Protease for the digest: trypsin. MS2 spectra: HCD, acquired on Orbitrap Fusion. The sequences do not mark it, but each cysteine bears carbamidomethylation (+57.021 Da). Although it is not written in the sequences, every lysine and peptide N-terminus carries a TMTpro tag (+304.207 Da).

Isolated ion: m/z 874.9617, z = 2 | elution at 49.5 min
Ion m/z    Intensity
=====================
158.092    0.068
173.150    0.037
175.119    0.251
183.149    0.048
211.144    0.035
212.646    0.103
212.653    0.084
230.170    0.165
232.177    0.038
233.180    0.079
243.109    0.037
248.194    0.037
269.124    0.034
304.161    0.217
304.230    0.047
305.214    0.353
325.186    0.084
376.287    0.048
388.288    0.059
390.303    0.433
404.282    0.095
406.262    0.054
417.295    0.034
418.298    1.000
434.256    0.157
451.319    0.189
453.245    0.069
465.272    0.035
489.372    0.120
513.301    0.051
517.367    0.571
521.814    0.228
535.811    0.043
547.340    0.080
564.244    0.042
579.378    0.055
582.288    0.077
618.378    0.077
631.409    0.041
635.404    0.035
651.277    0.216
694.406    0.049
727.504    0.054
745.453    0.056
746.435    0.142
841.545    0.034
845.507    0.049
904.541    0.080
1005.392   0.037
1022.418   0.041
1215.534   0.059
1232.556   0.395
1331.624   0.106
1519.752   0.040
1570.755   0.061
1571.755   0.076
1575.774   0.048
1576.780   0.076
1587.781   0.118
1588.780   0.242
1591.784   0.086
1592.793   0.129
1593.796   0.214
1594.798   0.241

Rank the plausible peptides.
{"LVPLNQESMEER": 0.99}

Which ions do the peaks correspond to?
418.298: b1+, 517.367: b2+, 390.303: a1+, 1232.556: y10+, 305.214: cleaved tag, 175.119: y1+, 304.161: y2+, 651.277: y5+, 489.372: a2+, 1331.624: y11+, 325.186: int(PLN), 582.288: int(PLNQE), 453.245: int(PLNQ), 158.092: y1-NH3+, 1215.534: y10-NH3+, 727.504: b4+, 183.149: int(PL-CO), 564.244: y4+, 1022.418: y8+, 243.109: int(NQ), 1005.392: y8-NH3+, 211.144: int(PL), 841.545: b5+

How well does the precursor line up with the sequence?
The m/z calculates to 874.9622, so the error is -0.6 ppm.